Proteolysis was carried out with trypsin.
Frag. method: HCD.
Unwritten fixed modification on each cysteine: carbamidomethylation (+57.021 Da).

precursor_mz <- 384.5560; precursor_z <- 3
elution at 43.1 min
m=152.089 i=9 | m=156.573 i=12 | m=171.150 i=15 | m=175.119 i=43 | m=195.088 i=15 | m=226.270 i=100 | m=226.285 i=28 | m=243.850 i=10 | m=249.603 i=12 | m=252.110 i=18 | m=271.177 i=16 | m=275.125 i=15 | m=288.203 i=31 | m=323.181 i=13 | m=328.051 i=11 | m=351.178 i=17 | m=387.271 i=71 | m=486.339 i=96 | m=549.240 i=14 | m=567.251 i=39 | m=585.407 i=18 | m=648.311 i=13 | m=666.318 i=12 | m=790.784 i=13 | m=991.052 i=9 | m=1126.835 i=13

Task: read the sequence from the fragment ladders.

A neutral mass of 1150.646 Da follows from the precursor at m/z 384.5560 with charge 3+.

y series (read from the C-terminus; start 19.018, water plus a proton):
y1 175.119: +156.101 = R
y2 288.203: +113.084 = L/I
y3 387.271: +99.068 = V
y4 486.339: +99.068 = V
y5 585.407: +99.068 = V
Gap from the last y ion to MH+: 566.25 = an unresolved gap

b fragments, read from the N-terminus, starting with one proton (1.007):
b2 195.088: +194.081 = a gap that fits G + H (order open)
b3 252.110: +57.022 = G
b4 351.178: +99.068 = V
b6 567.251: +216.073 = a gap that fits D + T, or E + S (order open)
b7 666.318: +99.067 = V

Combined: <gap 194.081>GV<gap 216.073>VVVLR. These steps give only the mass of each gap. I and L are not distinguished.

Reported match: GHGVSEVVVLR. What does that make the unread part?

GH weighs 194.080, for the gap of 194.081.
SE weighs 216.075, for the gap of 216.073.
Calculated mass 1150.646 Da; observed 1150.646 Da.

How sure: 0.99
Fragment ions:
| m/z | ion |
|---|---|
| 486.339 | y4 |
| 387.271 | y3 |
| 175.119 | y1 |
| 567.251 | b6 |
| 288.203 | y2 |
| 252.110 | b3 |
| 585.407 | y5 |
| 351.178 | b4 |
| 271.177 | y2-NH3 |
| 275.125 | b6-H2O(2+) |
| 195.088 | b2 |
| 549.240 | b6-H2O |
| 323.181 | a4 |
| 648.311 | b7-H2O |
| 666.318 | b7 |